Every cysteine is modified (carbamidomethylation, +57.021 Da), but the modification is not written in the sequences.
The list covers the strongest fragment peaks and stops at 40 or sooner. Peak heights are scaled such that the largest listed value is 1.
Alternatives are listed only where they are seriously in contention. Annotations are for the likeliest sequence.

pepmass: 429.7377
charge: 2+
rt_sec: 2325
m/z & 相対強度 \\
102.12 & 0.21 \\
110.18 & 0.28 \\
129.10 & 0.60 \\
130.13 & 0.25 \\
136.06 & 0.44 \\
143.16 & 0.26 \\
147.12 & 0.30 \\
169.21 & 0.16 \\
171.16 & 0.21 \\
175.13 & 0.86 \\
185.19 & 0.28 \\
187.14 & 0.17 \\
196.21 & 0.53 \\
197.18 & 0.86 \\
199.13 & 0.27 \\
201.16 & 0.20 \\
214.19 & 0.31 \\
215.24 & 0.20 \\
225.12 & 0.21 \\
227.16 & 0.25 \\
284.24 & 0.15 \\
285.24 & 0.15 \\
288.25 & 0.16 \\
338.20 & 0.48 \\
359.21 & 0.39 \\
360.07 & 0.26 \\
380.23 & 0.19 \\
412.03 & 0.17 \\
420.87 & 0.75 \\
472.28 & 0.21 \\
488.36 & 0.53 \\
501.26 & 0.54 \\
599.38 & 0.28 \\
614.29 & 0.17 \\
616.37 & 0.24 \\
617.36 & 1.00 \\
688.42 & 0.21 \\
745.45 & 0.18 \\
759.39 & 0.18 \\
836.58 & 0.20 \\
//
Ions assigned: y1 +R (175.13), y2 +L (288.25), y3 +A (359.21), y4 +E (488.36), y5 +E (617.36), y5-H2O (599.38), b2-NH3 (225.12), a2 (214.19), a4 (472.28), p-H2O²⁺ (420.87)
What it could be:
  QIEEALR, firm, 99%
Modified residues: none; Mass error: +0.2 ppm; Share of listed intensity explained: 35%; Bonds covered: 5 of 6; Observed mass: 857.461 Da; Order not shown by the fragments: Q1-I2

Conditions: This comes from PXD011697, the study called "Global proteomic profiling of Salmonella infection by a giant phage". The sample derives from Salmonella phage SPN3US. Sample conditions: material: cells; medium: M9CA medium with glucose. Proteins were digested with trypsin. Spectra from Orbitrap Fusion Lumos. Expect fragment mass errors of up to 0.5 m/z.